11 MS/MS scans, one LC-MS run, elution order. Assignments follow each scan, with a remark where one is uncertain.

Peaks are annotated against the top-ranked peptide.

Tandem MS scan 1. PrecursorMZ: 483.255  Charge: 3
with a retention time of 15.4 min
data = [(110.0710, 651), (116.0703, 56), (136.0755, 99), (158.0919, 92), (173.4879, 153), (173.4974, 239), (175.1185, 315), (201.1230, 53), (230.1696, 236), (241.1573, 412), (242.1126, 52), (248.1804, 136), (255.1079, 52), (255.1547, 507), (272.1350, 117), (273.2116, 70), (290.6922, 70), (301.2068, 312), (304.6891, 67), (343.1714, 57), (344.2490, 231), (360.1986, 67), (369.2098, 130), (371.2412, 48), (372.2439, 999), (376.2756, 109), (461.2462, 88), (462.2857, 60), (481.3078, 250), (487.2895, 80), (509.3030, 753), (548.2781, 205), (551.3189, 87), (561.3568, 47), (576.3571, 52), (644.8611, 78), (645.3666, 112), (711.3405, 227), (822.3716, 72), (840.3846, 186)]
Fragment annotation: 175.1185 is y1; 360.1986 is y3; 461.2462 is y4; 548.2781 is y5; 711.3405 is y6; 840.3846 is y7; 301.2068 is b1; 372.2439 is b2; 509.3030 is b3; 255.1547 is b3^2; 304.6891 is b4^2; 369.2098 is b5^2; 158.0919 is y1-NH3; 272.1350 is y2-NH3; 343.1714 is y3-NH3; 822.3716 is y7-H2O; 273.2116 is a1; 344.2490 is a2; 481.3078 is a3; 110.0710 is imm. H; 136.0755 is imm. Y; 230.1696 is tag ion
Best candidate: [TMT6plex]-AAHVEYSTANR [confident, 99%]
Cleavage: one end was not made by the enzyme

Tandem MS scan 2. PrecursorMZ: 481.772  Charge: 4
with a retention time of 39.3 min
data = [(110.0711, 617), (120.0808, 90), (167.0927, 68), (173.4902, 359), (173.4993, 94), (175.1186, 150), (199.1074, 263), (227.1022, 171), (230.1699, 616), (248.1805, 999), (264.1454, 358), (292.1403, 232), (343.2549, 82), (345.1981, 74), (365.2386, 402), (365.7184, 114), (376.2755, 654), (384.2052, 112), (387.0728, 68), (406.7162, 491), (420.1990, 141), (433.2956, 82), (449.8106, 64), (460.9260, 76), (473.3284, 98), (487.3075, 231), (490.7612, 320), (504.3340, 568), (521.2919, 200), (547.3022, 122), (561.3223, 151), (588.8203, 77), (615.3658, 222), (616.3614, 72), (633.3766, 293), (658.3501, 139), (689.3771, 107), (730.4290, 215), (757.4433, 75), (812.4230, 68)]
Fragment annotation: 376.2755 is y1; 504.3340 is y2; 633.3766 is y3; 730.4290 is y4; 365.7184 is y4^2; 812.4230 is b4; 406.7162 is b4^2; 490.7612 is b6^2; 547.3022 is b7^2; 487.3075 is y2-NH3; 615.3658 is y3-H2O; 588.8203 is b8-H2O^2; 199.1074 is int TP; 227.1022 is int PE; 110.0711 is imm. H; 230.1699 is tag ion
Best candidate: [TMT6plex]-PH[Carbamidomethyl]QYPALTPEQK[TMT6plex] [likely, 70%]

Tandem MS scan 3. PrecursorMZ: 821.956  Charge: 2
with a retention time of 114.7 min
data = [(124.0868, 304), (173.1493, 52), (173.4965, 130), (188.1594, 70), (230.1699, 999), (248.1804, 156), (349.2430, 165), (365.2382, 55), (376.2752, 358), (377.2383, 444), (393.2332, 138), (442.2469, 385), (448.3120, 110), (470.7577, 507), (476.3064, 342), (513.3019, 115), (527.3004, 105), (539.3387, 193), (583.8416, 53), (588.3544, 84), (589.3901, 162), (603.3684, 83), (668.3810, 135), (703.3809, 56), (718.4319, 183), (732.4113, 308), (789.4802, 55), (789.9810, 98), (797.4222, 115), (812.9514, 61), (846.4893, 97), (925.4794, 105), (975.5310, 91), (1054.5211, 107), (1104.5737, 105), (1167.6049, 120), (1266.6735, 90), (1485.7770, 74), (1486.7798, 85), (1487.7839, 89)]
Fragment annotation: 376.2752 is y1; 539.3387 is y2; 668.3810 is y3; 797.4222 is y4; 925.4794 is y5; 1054.5211 is y6; 1167.6049 is y7; 1266.6735 is y8; 377.2383 is b1; 476.3064 is b2; 589.3901 is b3; 718.4319 is b4; 846.4893 is b5; 975.5310 is b6; 1104.5737 is b7; 349.2430 is a1; 448.3120 is a2; 812.9514 is prec-H2O^2; 230.1699 is tag ion
Best candidate: [TMT6plex]-FVLEQEEYK[TMT6plex] [confident, 99%]
Cleavage: one end was not made by the enzyme

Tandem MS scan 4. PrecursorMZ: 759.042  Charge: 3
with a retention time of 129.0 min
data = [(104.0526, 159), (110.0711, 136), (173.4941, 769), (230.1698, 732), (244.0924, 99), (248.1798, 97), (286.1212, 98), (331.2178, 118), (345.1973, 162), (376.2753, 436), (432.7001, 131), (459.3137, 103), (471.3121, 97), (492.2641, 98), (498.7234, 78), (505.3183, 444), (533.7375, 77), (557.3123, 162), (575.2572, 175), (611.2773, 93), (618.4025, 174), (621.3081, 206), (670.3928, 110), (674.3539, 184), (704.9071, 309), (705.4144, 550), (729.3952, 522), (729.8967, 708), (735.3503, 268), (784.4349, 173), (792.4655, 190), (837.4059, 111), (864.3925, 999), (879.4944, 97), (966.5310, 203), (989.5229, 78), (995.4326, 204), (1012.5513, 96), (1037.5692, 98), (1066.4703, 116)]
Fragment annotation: 376.2753 is y1; 505.3183 is y2; 618.4025 is y3; 792.4655 is y5; 879.4944 is y6; 966.5310 is y7; 1037.5692 is y8; 345.1973 is b1; 492.2641 is b2; 621.3081 is b3; 735.3503 is b4; 864.3925 is b5; 995.4326 is b6; 1066.4703 is b7; 104.0526 is imm. M; 230.1698 is tag ion
Best candidate: [TMT6plex]-DFENEMATAASSSSLEK[TMT6plex] [confident, 99%]
Cleavage: one end was not made by the enzyme

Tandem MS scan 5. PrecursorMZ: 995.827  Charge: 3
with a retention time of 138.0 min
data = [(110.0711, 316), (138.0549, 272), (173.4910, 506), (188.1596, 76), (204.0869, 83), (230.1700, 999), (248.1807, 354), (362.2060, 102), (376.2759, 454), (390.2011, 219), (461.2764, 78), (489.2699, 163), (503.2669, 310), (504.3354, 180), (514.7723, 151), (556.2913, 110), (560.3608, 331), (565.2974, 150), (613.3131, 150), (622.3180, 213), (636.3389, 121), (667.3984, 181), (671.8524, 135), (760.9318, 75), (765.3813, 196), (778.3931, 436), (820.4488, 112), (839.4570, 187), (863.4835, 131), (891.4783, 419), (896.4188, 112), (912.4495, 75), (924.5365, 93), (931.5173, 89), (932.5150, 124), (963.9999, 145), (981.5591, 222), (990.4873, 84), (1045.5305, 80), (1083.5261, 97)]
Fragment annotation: 376.2759 is y1; 560.3608 is y3; 820.4488 is y5; 1045.5305 is y14^2; 390.2011 is b1; 489.2699 is b2; 636.3389 is b3; 765.3813 is b4; 896.4188 is b5; 1083.5261 is b14^2; 362.2060 is a1; 461.2764 is a2; 230.1700 is tag ion
Best candidate: [TMT6plex]-C[Carbamidomethyl]VFEMPNEN[Deamidated]DK[TMT6plex]LNDMEPSK[TMT6plex] [possible, 40%]; alternatively [TMT6plex]-C[Carbamidomethyl]VFEMPN[Deamidated]ENDK[TMT6plex]LNDMEPSK[TMT6plex] [unlikely, 35%]; alternatively [TMT6plex]-C[Carbamidomethyl]VFEMPNENDK[TMT6plex]LN[Deamidated]DMEPSK[TMT6plex] [unlikely, 20%]

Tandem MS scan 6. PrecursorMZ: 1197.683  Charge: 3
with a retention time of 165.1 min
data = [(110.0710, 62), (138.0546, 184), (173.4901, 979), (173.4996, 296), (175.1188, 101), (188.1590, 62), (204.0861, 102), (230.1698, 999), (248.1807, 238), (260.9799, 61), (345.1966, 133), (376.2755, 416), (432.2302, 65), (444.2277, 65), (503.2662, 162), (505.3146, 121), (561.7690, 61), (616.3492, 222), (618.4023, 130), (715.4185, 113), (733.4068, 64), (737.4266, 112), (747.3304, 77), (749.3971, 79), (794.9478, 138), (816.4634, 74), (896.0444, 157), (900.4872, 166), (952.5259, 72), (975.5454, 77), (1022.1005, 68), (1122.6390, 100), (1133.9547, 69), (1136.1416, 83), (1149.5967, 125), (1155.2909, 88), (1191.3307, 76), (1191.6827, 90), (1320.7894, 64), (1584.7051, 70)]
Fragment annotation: 376.2755 is y1; 505.3146 is y2; 618.4023 is y3; 896.0444 is y12^2; 345.1966 is b1; 432.2302 is b2; 503.2662 is b3; 616.3492 is b4; 715.4185 is b5; 816.4634 is b6; 737.4266 is b9^2; 900.4872 is b12^2; 1136.1416 is b15^2; 1191.6827 is prec-NH3^3; 230.1698 is tag ion
Best candidate: [TMT6plex]-DSALVTWNK[TMT6plex]PNDGGK[TMT6plex]PITNYILEK[TMT6plex] with an M+1 precursor [confident, 99%]

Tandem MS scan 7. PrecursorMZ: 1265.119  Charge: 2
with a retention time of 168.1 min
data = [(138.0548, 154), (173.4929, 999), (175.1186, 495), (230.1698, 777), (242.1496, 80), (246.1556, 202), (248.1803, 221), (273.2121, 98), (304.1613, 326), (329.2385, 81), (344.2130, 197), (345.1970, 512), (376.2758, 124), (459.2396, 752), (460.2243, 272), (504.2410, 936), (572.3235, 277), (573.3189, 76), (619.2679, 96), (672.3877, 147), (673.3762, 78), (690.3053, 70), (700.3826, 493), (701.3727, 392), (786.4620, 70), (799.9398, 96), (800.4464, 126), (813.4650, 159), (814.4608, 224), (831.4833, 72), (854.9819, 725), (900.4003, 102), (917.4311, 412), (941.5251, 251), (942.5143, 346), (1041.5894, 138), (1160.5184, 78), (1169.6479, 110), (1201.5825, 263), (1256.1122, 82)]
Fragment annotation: 175.1186 is y1; 304.1613 is y2; 504.2410 is y4; 619.2679 is y5; 690.3053 is y6; 917.4311 is y8; 1160.5184 is y10; 344.2130 is b1; 459.2396 is b2; 572.3235 is b3; 700.3826 is b4; 813.4650 is b5; 942.5143 is b6; 900.4003 is y8-NH3; 672.3877 is a4; 1256.1122 is prec-H2O^2; 242.1496 is int LQ; 230.1698 is tag ion
Best candidate: [TMT6plex]-NDLQLQ[Deamidated]VQAEQDNLADAEER [likely, 70%]; alternatively [TMT6plex]-NDLQLQVQ[Deamidated]AEQDNLADAEER [unlikely, 10%]; alternatively [TMT6plex]-NDLQ[Deamidated]LQVQAEQDNLADAEER [unlikely, 5%]; alternatively [TMT6plex]-NDLQLQVQAEQDNLADAEER with an M+1 precursor [unlikely, 5%]

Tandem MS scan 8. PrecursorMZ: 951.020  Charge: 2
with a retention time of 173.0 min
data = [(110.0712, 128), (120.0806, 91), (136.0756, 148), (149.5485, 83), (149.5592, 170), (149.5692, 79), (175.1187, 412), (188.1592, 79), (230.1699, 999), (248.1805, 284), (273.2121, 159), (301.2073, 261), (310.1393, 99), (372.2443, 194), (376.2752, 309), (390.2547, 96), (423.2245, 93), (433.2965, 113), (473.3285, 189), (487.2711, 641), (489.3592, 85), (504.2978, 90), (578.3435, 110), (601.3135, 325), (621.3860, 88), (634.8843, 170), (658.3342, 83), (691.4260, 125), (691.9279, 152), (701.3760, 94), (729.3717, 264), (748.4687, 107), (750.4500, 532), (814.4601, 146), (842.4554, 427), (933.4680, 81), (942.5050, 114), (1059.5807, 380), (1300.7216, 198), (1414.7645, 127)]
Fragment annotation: 175.1187 is y1; 750.4500 is y6; 1059.5807 is y9; 1300.7216 is y12; 1414.7645 is y13; 301.2073 is b1; 372.2443 is b2; 487.2711 is b3; 601.3135 is b4; 658.3342 is b5; 729.3717 is b6; 842.4554 is b7; 273.2121 is a1; 701.3760 is a6; 814.4601 is a7; 942.5050 is prec-NH3^2; 310.1393 is int PPD; 423.2245 is int LPPD; 136.0756 is imm. Y; 230.1699 is tag ion
Best candidate: [TMT6plex]-AAN[Deamidated]NGALPPDLSYIVR [confident, 99%]

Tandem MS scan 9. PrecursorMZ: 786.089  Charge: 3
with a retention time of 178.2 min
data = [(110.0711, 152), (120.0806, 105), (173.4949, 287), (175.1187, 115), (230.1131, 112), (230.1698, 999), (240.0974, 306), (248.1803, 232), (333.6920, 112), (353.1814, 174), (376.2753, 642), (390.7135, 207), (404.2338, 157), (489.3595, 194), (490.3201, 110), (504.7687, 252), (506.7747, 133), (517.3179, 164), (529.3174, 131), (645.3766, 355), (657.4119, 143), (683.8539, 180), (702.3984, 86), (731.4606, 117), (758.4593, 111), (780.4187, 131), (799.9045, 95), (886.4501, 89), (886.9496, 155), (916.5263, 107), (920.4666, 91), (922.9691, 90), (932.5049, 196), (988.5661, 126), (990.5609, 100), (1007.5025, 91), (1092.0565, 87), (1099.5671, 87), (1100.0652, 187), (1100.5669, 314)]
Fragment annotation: 376.2753 is y1; 489.3595 is y2; 731.4606 is y4; 990.5609 is y6; 799.9045 is y12^2; 920.4666 is y14^2; 404.2338 is b2; 517.3179 is b3; 645.3766 is b4; 758.4593 is b5; 916.5263 is b7; 780.4187 is prec-NH3^3; 230.1131 is int TGA; 230.1698 is tag ion
Best candidate: [TMT6plex]-SSIQITGALEDQMNQLK[TMT6plex] + a sodium ion in place of a proton (+21.982 Da) (site open) [probable, 90%]

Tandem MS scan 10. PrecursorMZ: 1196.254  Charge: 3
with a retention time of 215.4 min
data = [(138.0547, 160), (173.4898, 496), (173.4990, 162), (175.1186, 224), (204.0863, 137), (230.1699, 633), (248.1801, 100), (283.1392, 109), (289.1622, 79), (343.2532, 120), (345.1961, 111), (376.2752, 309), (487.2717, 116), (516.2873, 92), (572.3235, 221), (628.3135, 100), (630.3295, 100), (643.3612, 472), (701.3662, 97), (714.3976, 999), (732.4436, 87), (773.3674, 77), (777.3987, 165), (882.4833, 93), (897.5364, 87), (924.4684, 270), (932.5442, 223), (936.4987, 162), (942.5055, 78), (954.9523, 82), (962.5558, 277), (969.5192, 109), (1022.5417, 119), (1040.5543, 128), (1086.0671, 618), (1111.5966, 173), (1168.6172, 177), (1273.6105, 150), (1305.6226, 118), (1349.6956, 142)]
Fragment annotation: 175.1186 is y1; 516.2873 is y5; 630.3295 is y6; 777.3987 is y7; 924.4684 is y8; 1349.6956 is y12; 572.3235 is b4; 643.3612 is b5; 714.3976 is b6; 882.4833 is b8; 969.5192 is b9; 1040.5543 is b10; 1111.5966 is b11; 1168.6172 is b12; 1022.5417 is b10-H2O; 230.1699 is tag ion
Best candidate: [TMT6plex]-AEAAAAPASAAGP[Oxidation]GQMSFTFASPTQVFFNGANVR [likely, 65%]; alternatively [TMT6plex]-AEAAAAPASAAGPGQM[Oxidation]SFTFASPTQVFFNGANVR [unlikely, 25%]

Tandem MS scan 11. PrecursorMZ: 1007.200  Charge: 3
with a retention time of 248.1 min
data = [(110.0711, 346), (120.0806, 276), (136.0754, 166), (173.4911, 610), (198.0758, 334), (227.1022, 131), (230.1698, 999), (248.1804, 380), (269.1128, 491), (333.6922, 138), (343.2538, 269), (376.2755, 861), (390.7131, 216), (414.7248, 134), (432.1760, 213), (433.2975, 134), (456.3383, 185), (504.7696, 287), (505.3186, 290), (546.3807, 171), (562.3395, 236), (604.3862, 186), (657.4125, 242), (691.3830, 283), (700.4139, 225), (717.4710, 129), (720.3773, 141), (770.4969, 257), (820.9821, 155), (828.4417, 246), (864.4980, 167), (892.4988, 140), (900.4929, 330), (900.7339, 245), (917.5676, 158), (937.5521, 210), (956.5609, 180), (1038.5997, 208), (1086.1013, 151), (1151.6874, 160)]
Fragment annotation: 376.2755 is y1; 343.2538 is b1; 456.3383 is b2; 892.4988 is b6; 864.4980 is a6; 136.0754 is imm. Y; 230.1698 is tag ion
Best candidate: [TMT6plex]-LISGEYIGALAMSETNAGSDVVSM[Oxidation]K[TMT6plex] with an M+2 precursor [unlikely, 15%]; alternatively [TMT6plex]-LISGEYIGALAM[Oxidation]SETNAGSDVVSMK[TMT6plex] with an M+2 precursor [unlikely, 15%]

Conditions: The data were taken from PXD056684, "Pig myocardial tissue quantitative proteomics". Source organism: Sus scrofa domesticus. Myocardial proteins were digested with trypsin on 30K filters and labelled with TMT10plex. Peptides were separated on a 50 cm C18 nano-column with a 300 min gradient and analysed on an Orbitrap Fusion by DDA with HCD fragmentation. Experimental condition: strain: Large White; material: myocardial tissue. Digested with trypsin. Acquired on Orbitrap Fusion with HCD.